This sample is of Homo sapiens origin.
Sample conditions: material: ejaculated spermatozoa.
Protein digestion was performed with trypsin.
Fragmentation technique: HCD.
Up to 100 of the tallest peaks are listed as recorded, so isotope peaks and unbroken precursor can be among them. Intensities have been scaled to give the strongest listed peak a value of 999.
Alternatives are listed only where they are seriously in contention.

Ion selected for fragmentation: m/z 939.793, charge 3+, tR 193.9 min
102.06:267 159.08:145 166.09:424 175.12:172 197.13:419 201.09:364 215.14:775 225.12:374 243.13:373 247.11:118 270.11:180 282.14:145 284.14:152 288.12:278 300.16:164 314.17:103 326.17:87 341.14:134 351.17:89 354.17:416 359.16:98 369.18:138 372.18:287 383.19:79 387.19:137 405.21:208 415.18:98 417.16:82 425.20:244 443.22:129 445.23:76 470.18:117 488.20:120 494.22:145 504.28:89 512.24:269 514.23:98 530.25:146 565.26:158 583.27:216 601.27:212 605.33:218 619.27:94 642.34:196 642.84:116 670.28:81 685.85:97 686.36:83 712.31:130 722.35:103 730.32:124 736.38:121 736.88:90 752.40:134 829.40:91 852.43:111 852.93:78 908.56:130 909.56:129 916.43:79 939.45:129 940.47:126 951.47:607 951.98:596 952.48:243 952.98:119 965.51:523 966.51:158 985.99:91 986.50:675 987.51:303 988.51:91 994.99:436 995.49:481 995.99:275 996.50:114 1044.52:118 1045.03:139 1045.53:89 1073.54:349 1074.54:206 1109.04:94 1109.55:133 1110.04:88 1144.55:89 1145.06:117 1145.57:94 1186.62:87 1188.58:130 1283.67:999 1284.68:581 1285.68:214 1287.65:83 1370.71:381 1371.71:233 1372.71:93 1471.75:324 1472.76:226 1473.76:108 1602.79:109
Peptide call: EIEASAEVSPTTMTSPISPHFTVTER
Probability correct: 99%
Modified residues: none
Theoretical neutral mass: 2816.3538 Da
Intensity explained: 79%
Bonds covered: 22 of 25
From protein: Acrosin-binding protein (ACRBP, Q8NEB7)
Organism: Homo sapiens
Observed mass: 2816.357 Da
Order taken from the database: E1-I2, P10-T11, T24-E25
Ion assignments:
  175.12 y1
  405.21 y3
  504.28 y4
  605.33 y5
  752.40 y6
  445.23 y7++
  986.50 y8
  1073.54 y9
  1186.62 y10
  1283.67 y11
  642.34 y11++
  1370.71 y12
  685.85 y12++
  1471.75 y13
  736.38 y13++
  1602.79 y14
  852.43 y15++
  951.47 y17++
  994.99 y18++
  1044.52 y19++
  1109.04 y20++
  1144.55 y21++
  243.13 b2
  372.18 b3
  443.22 b4
  530.25 b5
  730.32 b7
  829.40 b8
  916.43 b9
  985.99 y18-H2O++
  225.12 b2-H2O
  354.17 b3-H2O
  425.20 b4-H2O
  512.24 b5-H2O
  583.27 b6-H2O
  712.31 b7-H2O
  102.06 a1
  215.14 a2
  159.08 internal AS
  201.09 internal EA
  270.11 internal EAS-H2O
  282.14 internal AEV-H2O
  288.12 internal EAS
  300.16 internal AEV
  314.17 internal IEA
  359.16 internal EASA
  387.19 internal SAEV
  619.27 internal PTTMTS
  642.84 y11++ isotope
  736.88 y13++ isotope
  852.93 y15++ isotope
  951.98 y17++ isotope
  952.48 y17++ 2nd isotope
  952.98 y17++ 3rd isotope
  987.51 y8 isotope
  988.51 y8 2nd isotope
  995.49 y18++ isotope
  995.99 y18++ 2nd isotope
  996.50 y18++ 3rd isotope
  1045.03 y19++ isotope
  1045.53 y19++ 2nd isotope
  1074.54 y9 isotope
  1109.55 y20++ isotope
  1110.04 y20++ 2nd isotope
  1145.06 y21++ isotope
  1145.57 y21++ 2nd isotope
  1284.68 y11 isotope
  1285.68 y11 2nd isotope
  1371.71 y12 isotope
  1372.71 y12 2nd isotope
  1472.76 y13 isotope
  1473.76 y13 2nd isotope